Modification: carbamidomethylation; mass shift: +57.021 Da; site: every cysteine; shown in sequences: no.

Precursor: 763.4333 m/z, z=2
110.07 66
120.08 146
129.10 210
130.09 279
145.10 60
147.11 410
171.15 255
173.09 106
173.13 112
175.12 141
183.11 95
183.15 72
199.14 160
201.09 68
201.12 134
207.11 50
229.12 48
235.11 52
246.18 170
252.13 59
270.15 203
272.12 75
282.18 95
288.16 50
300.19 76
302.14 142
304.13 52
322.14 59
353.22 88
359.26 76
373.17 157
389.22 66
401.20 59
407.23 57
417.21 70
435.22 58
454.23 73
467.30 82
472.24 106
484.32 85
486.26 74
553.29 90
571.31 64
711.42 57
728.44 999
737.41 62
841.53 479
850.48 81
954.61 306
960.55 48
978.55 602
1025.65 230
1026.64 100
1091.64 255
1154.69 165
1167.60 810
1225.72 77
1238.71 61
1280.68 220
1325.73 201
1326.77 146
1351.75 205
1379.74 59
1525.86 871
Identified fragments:
ion	m/z
y(1) +K	147.11
y(2) +V	246.18
y(3) +L	359.26
y(5) +GD[+21.9819]	553.29
y(7) +AI	737.41
y(10) +GAI	978.55
y(11) +I	1091.64
y(12) +F	1238.71
y(13) +S	1325.73
b(2) +LS	201.12
b(3) +S	288.16
b(4) +F	435.22
b(12)	1167.60
b(13) +L	1280.68
b(14) +V	1379.74
y(1)-H2O	129.10
y(1)-NH3	130.09
y(10)-H2O	960.55
b(2)-H2O	183.11
b(3)-H2O	270.15
b(4)-H2O	417.21
a(2)	173.13
a(4)	407.23
a(14)	1351.75
p	1525.86
internal SSF-H2O	304.13
internal SSF	322.14
internal FIGA	389.22
imm F	120.08
Best match: LSSFIGAIAIGDLVK with a sodium ion in place of a proton (+21.982 Da) (unlocalised)
Match confidence: probable, 90%
Protein's organism: Mus musculus
Measured neutral mass: 1524.852 Da

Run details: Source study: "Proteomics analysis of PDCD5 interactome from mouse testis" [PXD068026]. Material from Mus musculus was analysed. The study identifies proteins that interact with PDCD5 in mouse testis. PDCD5 was immunoprecipitated from wild type mouse testis and the co-purified proteins were identified by LC-MS/MS. Sample conditions: material: testis; genotype: wild type; extract: PDCD5 immunoprecipitate. Proteolytic enzyme: trypsin. Instrument of acquisition: Q Exactive Plus. Peaks come from MaxQuant's processed lists, in which most multiply charged fragments are given as 1+.